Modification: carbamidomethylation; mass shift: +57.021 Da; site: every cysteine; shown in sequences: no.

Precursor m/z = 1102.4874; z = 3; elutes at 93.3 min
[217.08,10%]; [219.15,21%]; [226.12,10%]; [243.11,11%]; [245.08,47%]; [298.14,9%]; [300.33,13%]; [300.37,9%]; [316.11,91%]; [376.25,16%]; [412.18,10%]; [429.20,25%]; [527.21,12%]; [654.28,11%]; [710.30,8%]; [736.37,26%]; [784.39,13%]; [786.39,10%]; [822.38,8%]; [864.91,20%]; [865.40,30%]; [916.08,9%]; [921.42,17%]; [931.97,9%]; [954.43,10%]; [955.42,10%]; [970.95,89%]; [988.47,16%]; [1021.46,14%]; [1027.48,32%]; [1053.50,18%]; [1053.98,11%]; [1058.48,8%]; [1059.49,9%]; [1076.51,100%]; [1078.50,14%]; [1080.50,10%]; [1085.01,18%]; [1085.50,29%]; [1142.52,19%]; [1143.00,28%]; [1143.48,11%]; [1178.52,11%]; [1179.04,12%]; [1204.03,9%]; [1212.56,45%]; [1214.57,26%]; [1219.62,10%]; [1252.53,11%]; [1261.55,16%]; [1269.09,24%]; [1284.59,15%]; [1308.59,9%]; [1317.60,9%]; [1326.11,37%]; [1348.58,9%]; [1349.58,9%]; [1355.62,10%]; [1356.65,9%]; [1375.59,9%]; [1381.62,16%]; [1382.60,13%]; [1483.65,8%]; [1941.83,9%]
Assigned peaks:
736.37 y6
1076.51 y9
1284.59 y11
864.91 y16^2+
970.95 y18^2+
1027.48 y19^2+
1085.01 y20^2+
1142.52 y21^2+
1261.55 y23^2+
245.08 b2
316.11 b3
429.20 b4
784.39 b7
1059.49 y9-17
1212.56 y23-98^2+
1252.53 y23-18^2+
1269.09 y24-98^2+
1326.11 y25-98^2+
654.28 b6-17
1179.04 b23-98^2+
217.08 a2
226.12 int PQ
243.11 int QN
1085.50 y20^2+ isotope
Rank 1: DEALQNIS(+79.97)ADDLPDSASQAAHPQDSAFSYR(+6.02), confident
Modifications: phosphorylation on S8 and a heavy SILAC label on R30 | Protein match: GTPase-activating protein and VPS9 domain-containing protein 1 (GAPVD1, Q14C86) | Observed mass: 3304.440 Da | Stretches of unproven order: D1-E2, Q5-I7, S8-A9, P13-D14, S15-A19, A20-H21, P22-D24, S25-R30

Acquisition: This one is from Homo sapiens. Conditions of this sample: strain: Jurkat (CD22BBz CAR clone) co-incubated with NALM6; material: cells; time: 15 min co-incubation; extract: phosphopeptides (TiO2 and Fe-NTA enrichment); fraction: high pH fraction 6. Digestion of the proteins employed trypsin. The instrument in this experiment was Q Exactive HF-X; ions were fragmented by HCD.